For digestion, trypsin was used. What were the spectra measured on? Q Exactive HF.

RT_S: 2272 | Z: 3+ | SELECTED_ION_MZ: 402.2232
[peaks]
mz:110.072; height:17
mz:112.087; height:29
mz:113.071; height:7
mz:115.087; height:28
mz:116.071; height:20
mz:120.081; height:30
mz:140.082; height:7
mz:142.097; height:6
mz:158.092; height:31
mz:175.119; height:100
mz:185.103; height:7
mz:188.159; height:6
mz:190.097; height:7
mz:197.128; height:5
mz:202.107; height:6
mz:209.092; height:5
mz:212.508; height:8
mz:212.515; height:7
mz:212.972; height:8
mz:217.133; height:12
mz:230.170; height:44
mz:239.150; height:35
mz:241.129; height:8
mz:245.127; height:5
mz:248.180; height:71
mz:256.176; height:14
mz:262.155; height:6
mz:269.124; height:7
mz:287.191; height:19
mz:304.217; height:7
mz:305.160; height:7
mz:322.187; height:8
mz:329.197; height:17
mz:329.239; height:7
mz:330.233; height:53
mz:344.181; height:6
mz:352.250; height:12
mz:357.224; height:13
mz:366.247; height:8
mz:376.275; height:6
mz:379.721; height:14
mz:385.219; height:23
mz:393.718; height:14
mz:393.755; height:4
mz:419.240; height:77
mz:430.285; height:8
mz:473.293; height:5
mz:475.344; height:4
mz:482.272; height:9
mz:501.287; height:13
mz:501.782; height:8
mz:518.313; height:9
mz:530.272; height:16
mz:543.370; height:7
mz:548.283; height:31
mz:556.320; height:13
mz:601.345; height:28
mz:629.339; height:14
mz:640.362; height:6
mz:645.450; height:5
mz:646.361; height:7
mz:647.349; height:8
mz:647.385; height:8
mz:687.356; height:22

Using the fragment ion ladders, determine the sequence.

Since the precursor at m/z 402.2232 has charge 3+, its neutral mass is 1203.648 Da.

y ladder, read from the C-terminal end, beginning with water plus a proton (19.018):
y1 175.119: +156.101 = R
y2 322.187: +147.068 = F
y3 419.240: +97.053 = P
y4 548.283: +129.043 = E
Gap between the last y ion and the whole peptide (MH+): 656.37 = an unread stretch

b-ion series, N-terminus onward, starting at 1.007 (a proton):
b1 287.191: +286.184 = G with the terminal +229.16
b3 501.287: +214.096 = a gap that may be D + V (this step gives no order)

From b 501.287, y 548.283 and the neutral mass: 156.09 = R

Partial sequence: [TMT6plex]-G{214.096}REPFR.

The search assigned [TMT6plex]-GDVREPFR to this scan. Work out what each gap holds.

214.096: DV, 214.095 by calculation
Peptide mass: 1203.656 Da (calculated).

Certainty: 99%
Fragment assignments: 112.087 is immonium R-NH3, 120.081 is immonium F, 158.092 is y1-NH3, 175.119 is y1, 230.170 is whole tag, 287.191 is b1, 305.160 is y2-NH3, 322.187 is y2, 329.197 is b4++, 344.181 is y5-NH3++, 385.219 is internal VRE, 393.718 is b5++, 419.240 is y3, 473.293 is a3, 482.272 is internal VREP, 501.287 is b3, 530.272 is y4-H2O, 548.283 is y4, 640.362 is b4-NH3, 687.356 is y5-NH3